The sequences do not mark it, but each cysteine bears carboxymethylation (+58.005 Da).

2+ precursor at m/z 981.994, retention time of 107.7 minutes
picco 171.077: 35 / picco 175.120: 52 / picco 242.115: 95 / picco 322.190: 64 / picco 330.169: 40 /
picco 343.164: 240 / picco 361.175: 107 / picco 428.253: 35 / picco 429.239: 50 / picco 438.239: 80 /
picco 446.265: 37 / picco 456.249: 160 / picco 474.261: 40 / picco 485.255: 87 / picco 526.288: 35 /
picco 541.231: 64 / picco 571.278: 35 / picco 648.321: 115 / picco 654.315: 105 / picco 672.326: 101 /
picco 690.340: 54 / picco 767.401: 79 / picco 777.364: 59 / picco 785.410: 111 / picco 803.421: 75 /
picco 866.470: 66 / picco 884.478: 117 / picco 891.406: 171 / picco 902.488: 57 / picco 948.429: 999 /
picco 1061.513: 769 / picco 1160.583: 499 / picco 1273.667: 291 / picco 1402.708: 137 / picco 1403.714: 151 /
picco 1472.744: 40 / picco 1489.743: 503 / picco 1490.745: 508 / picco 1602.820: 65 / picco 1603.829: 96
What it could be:
  TSATISELVIGNEYYFR - 99%
Elemental formula: C89H135N21O29 | Calculated mass: 1961.9735 Da | Matched intensity: 92% | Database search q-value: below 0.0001 | Neutral mass: 1961.973 Da | Order not shown by the fragments: T1-T4
Assignments: 171.08 [b2-H2O], 175.12 [y1], 242.12 [b3-H2O], 322.19 [y2], 330.17 [internal-ISE], 343.16 [b4-H2O], 361.18 [b4], 429.24 [internal-SELV], 446.27 [a5], 456.25 [b5-H2O], 474.26 [b5], 485.26 [y3], 648.32 [y4], 672.33 [b7-H2O], 690.34 [b7], 777.36 [y5], 785.41 [b8-H2O], 803.42 [b8], 884.48 [b9-H2O], 891.41 [y6], 902.49 [b9], 948.43 [y7], 1061.51 [y8], 1160.58 [y9], 1273.67 [y10], 1402.71 [y11], 1403.71 [y11 iso1], 1489.74 [y12], 1490.75 [y12 iso1], 1602.82 [y13], 1603.83 [y13 iso1]

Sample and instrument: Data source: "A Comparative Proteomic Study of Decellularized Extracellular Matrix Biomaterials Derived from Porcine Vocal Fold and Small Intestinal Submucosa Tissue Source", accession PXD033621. Organism of origin: Sus scrofa. Sample details: material: vocal fold; treatment: decellularized. Peptides were produced with trypsin as the protease. Recorded on Orbitrap Fusion.